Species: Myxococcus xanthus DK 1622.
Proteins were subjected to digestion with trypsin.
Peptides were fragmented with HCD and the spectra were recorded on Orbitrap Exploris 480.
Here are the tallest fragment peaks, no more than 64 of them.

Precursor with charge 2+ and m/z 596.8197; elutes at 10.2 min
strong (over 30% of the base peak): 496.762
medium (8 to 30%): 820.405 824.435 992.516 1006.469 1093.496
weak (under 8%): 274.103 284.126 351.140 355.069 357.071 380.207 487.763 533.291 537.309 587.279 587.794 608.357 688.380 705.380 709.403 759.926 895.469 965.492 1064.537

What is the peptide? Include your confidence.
{"TVPADTAAYKR": "confident"}

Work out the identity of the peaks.
internal PAD at 284.13, y(9)-H2O^2+ at 487.76, y(9)^2+ at 496.76, y(4) at 537.31, y(5) at 608.36, y(6) at 709.40, y(7) at 824.44, y(8) at 895.47, y(9) at 992.52

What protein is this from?
DUF3445 domain-containing protein (MXAN_7111, Q1CWJ9), residues 280 to 290.

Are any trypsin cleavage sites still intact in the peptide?
The count is 1, after K10.

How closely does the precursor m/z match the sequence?
By calculation the m/z is 596.8197, which means an error of +0.1 ppm.